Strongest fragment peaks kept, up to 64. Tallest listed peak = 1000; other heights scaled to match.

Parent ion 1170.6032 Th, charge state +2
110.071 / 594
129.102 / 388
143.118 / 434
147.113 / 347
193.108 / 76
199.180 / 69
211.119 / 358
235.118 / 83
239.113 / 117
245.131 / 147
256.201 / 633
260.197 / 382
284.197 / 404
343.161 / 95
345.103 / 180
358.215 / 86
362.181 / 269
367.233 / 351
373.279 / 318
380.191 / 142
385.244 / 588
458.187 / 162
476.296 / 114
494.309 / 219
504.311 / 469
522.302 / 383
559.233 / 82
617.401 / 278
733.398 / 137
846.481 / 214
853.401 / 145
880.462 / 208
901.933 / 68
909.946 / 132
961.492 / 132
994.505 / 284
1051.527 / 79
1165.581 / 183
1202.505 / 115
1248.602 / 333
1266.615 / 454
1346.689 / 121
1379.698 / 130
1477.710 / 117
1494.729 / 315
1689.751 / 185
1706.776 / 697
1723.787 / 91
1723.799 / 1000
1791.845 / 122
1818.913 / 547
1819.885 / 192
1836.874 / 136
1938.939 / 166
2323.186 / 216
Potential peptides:
  [+57.0215]-IITHPNFNGNTLDNDIMLIK (prob. 0.50)
Precursor neutral mass: 2339.192 Da
Assigned peaks: 147.11: y1, 260.20: y2, 373.28: y3, 617.40: y5, 846.48: y7, 961.49: y8, 1346.69: y12, 1818.91: y16, 909.95: y16²⁺, 284.20: b2, 385.24: b3, 522.30: b4, 733.40: b6, 880.46: b7, 994.51: b8, 1051.53: b9, 1165.58: b10, 1266.62: b11, 1379.70: b12, 1494.73: b13, 1723.80: b15, 1836.87: b16, 129.10: y1-H2O, 1938.94: y17-NH3, 367.23: b3-H2O, 1248.60: b11-H2O, 1477.71: b13-NH3, 1706.78: b15-NH3, 853.40: b15-H2O²⁺, 143.12: a1, 256.20: a2, 494.31: a4, 211.12: TH-CO internal, 235.12: HP internal, 239.11: TH internal, 245.13: IM internal, 343.16: LDN internal, 345.10: DND internal, 358.22: IML internal, 458.19: LDND internal, 110.07: immonium H

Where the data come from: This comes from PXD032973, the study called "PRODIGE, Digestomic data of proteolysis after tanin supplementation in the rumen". Sample species: Medicago x varia. The proteins underwent trypsin digestion.